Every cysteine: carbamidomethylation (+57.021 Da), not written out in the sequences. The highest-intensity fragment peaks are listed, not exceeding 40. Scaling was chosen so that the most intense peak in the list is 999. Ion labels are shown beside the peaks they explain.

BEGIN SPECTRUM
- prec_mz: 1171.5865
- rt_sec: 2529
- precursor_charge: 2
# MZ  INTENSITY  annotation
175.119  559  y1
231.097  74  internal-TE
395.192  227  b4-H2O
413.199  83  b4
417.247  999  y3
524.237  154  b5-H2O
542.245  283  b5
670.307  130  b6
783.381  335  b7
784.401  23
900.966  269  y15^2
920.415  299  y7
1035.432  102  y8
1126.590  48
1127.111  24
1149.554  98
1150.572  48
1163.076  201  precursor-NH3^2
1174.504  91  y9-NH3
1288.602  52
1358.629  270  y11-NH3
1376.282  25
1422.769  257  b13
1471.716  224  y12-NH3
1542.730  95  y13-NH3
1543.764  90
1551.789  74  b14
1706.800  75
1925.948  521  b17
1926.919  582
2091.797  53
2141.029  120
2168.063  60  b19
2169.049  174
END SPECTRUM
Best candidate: (-17.03)-QTVTEQLALAIRDEVCDLER
Probability correct: 90%
PTMs: cyclisation to pyroglutamate on the N-terminus
Chemical formula: C98H164N28O36S
Monoisotopic mass: 2341.1584 Da
Precursor mass error: +0.0 ppm
Measured neutral mass: 2341.158 Da
Stretches of unproven order: Q1-T4, A8-R12, V15-D17, L18-E19

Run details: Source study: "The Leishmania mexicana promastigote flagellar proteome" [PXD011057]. Species sampled: Leishmania mexicana MHOM/GT/2001/U1103. Sample details: run type: fraction series; time: promastigote stage; material: deflagellated cell bodies; extract: detergent-soluble (1% octylglucoside supernatant); fraction: gel slice 3. Proteins were cut into peptides with trypsin. Spectra were acquired on Q Exactive.